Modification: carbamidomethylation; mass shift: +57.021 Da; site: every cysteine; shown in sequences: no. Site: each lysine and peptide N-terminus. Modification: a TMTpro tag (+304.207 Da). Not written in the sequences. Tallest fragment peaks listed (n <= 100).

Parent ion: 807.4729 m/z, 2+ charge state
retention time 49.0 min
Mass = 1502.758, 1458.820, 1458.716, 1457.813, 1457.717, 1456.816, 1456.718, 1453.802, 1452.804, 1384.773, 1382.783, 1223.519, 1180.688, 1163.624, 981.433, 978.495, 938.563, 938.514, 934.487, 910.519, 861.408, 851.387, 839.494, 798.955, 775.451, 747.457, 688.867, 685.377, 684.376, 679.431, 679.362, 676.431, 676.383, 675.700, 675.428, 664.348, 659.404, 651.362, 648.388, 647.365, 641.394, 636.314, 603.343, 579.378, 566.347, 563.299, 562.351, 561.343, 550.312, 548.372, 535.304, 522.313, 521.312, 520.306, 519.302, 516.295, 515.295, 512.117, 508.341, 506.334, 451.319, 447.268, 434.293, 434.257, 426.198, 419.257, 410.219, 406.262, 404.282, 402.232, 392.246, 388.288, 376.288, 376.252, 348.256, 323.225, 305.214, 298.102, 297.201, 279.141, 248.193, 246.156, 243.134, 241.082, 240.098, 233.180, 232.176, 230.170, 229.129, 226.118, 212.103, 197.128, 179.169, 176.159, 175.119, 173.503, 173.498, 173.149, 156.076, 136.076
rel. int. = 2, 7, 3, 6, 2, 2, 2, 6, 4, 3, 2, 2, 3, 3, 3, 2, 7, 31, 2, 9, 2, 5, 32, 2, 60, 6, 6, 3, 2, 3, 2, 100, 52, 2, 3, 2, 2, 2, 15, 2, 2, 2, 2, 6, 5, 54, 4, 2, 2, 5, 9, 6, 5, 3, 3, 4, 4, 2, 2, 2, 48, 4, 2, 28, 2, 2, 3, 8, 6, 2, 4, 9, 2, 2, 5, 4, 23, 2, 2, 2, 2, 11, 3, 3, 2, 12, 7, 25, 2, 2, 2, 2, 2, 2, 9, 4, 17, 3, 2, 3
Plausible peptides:
  EEIVYPQK: 0.99
Intensity explained: 64%
Backbone bonds with an ion: 7 of 7
Protein match: Solute carrier family 53 member 1 (Xpr1, A0A8I6GL93)
Taxon: Rattus norvegicus
Matched peaks:
- immonium Y, 136.076
- PQ internal, 226.118
- EI internal, 243.134
- cleaved tag, 305.214
- a(1), 406.262
- b(1), 434.257
- y(1)-NH3, 434.293
- y(1), 451.319
- a(2), 535.304
- y(2)-NH3, 562.351
- b(2), 563.299
- y(2), 579.378
- a(3), 648.388
- y(3)-NH3, 659.404
- b(3), 676.383
- y(3), 676.431
- a(4), 747.457
- b(4), 775.451
- prec-NH3++, 798.955
- y(4), 839.494
- a(5), 910.519
- b(5), 938.514
- y(5), 938.563
- b(7), 1163.624
- y(7), 1180.688

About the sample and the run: Species: Rattus norvegicus. The sample: material: whole brain. Cleaved with trypsin. Spectra were acquired by HCD fragmentation; the instrument was Orbitrap Fusion.